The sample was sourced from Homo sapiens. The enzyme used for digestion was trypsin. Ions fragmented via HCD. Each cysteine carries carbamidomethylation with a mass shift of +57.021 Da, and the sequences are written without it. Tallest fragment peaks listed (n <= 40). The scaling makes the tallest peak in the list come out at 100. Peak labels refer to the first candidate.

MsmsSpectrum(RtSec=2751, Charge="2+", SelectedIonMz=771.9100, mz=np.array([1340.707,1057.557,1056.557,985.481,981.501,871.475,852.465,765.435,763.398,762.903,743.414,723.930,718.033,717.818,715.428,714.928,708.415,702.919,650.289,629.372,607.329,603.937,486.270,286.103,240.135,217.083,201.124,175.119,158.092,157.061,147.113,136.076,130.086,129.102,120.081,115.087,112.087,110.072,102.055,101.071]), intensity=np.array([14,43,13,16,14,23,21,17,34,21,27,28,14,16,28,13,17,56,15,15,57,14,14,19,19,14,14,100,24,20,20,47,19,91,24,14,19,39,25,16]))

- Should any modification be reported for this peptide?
  Nope.

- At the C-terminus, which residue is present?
  Arginine, i.e. R.

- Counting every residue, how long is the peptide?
  A total of 13 residues.

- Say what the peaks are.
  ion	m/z
y1+ +R	175.119
y6+	629.372
y7+ +N	743.414
y8+ +Q	871.475
y9+ +W	1057.557
y10++ +R	607.329
b4+	486.270
b8+	985.481
y1-NH3+	158.092
prec-H2O++	762.903
prec-NH3++	763.398
imm Q	101.071
imm R-NH3	112.087

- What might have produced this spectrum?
  LTDRWQNAVQGVR
How sure: high

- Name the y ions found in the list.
  y1, y6, y7, y8, y9 and y10.

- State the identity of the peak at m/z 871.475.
  The peak at m/z 871.475 is the ion y8+, which here means the last 8 residues (QNAVQGVR), charge 1+.